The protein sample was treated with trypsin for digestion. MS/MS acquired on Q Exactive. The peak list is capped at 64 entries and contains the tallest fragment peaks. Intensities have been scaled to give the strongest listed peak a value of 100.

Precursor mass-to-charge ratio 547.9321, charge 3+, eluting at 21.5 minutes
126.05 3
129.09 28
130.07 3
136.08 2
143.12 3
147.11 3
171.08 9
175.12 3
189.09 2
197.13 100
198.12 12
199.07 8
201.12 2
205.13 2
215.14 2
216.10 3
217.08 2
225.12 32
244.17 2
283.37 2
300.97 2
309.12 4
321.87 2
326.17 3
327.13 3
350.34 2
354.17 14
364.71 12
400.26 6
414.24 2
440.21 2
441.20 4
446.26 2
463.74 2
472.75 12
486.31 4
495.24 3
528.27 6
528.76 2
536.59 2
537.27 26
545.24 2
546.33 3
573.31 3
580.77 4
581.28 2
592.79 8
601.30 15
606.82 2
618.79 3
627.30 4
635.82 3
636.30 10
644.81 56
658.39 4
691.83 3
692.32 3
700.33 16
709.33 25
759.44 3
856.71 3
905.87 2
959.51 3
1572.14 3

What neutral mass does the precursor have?
From (m/z − 1.00728) × 3 we get 1640.774 Da.

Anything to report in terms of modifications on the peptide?
Yep: cyclisation to pyroglutamate on the N-terminus.

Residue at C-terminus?
Residue: lysine (K).

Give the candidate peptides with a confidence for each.
- [Gln->pyro-Glu]-QIESQETDRGDRPK: 99%

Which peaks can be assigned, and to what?
y1 147.11
ES-CO internal 189.09
a2 197.13
ES-H2O internal 199.07
SQ internal 216.10
ES internal 217.08
b2 225.12
y2 244.17
a3 326.17
b3 354.17
y6++ 364.71
y3 400.26
b4 441.20
y8-H2O++ 463.74
y8++ 472.75
y9-H2O++ 528.27
y9-NH3++ 528.76
y9++ 537.27
y10-NH3++ 592.79
y10++ 601.30
y11-H2O++ 635.82
y11-NH3++ 636.30
y11++ 644.81
y12-H2O++ 700.33
y12++ 709.33

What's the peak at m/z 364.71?
That's y6++ at m/z 364.71, in other words the last 6 residues (RGDRPK), charge 2+.

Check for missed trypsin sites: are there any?
1, on the C-terminal side of R9.

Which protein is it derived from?
Peptidyl-prolyl cis-trans isomerase (GSMUA_164040.1, A0A804JHJ1, Musa acuminata), residues 219 to 232; it is shared, with other genes numbering 1.